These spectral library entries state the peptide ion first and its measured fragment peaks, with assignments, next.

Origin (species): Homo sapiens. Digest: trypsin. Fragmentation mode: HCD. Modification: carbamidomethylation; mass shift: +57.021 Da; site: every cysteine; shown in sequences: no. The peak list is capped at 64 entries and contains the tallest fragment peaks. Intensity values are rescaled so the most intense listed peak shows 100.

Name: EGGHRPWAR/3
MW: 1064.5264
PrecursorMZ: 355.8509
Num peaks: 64
110.072 17 Imm-H
112.088 11 Imm-R-NH3
115.088 1
125.072 2
130.067 3
136.077 2
141.067 5
157.110 1 y1-H2O
158.094 3 y1-NH3
159.093 4 Imm-W
167.093 5 internal-GH-CO
169.062 13 b2-H2O
175.120 16 y1
178.062 1
195.089 4 internal-GH
198.089 1
229.131 2 y2-NH3
246.129 10
246.157 19 y2
256.146 5 internal-PW-CO
260.126 20 b5-H2O++
265.149 19 y4++
268.981 2
274.822 24 y6+++
277.141 5
278.149 1
284.140 7 internal-PW
285.011 17
293.829 16 y7+++
312.837 12 y8+++
330.166 5
334.687 4 y5-NH3++
335.148 30
343.200 45 y5++
343.844 4
344.177 4
344.208 3
349.848 91 precursor-H2O+++
350.182 100 precursor-H2O+++ iso1
363.143 19 b4-H2O
379.184 4
380.169 4
387.694 5
403.218 3 y6-NH3++
408.212 1 internal-GGHR
411.730 16 y6++
431.731 1 y7-NH3++
432.237 19 y3
440.241 20 y7++
443.228 1
446.218 1 b8++
446.721 1 b8++ iso1
460.240 3 y8-NH3++
468.752 27 y8++
477.223 4
491.254 1
502.216 5
511.283 1 y4-H2O
512.268 4 y4-NH3
516.259 2
519.242 8 b5-H2O
529.291 44 y4
626.342 1
668.364 3 y5-NH3
How sure: firm